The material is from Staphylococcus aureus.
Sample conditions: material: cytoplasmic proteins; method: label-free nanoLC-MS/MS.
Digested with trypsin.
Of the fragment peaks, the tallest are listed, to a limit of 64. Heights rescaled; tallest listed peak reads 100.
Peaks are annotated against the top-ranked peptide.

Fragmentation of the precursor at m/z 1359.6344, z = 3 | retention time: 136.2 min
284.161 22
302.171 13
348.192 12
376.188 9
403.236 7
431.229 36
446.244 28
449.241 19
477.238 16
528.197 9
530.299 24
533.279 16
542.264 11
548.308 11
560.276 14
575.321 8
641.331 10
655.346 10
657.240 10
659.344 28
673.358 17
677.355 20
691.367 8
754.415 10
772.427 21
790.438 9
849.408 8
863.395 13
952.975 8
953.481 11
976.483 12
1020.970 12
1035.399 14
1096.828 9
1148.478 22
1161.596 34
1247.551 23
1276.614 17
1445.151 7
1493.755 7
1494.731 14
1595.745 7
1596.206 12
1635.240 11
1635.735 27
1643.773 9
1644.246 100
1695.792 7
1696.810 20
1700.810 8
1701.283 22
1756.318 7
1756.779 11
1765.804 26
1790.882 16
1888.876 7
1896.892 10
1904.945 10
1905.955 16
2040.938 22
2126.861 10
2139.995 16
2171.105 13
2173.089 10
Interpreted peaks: 1644.246 [y31++] | 431.229 [b4-H2O] | 1161.596 [y11] | 659.344 [b6-H2O] | 446.244 [y4] | 1635.735 [y31-NH3++] | 530.299 [b5-H2O] | 284.161 [b3-H2O] | 2040.938 [y20] | 772.427 [b7-H2O] | 1696.810 [y16] | 677.355 [b6] | 449.241 [b4] | 1276.614 [y12] | 533.279 [y5] | 2139.995 [y21] | 477.238 [int TFVE] | 1494.731 [y14] | 302.171 [b3] | 863.395 [y8] | 348.192 [int VTF] | 976.483 [y9] | 1020.970 [y20++] | 1635.240 [y31-H2O++] | 548.308 [b5] | 1756.779 [y33-NH3++] | 1896.892 [y18] | 657.240 [int PGDEEE] | 790.438 [b7] | 376.188 [int FVE] | 528.197 [int PGDEE] | 1445.151 [y27++] | 1756.318 [y33-H2O++]
Best match: TVTFVELPGDEEESYQIVGSAESDAFN(+0.98)GKISNESPMAK
Estimated probability: 0.90
Modified residues: deamidation on N27 | Chemical formula: C176H270N42O67S | Theoretical neutral mass: 4075.8732 Da | Mass error: +2.0 ppm | Matched intensity: 63% | Species: Staphylococcus aureus | Observed mass: 4075.881 Da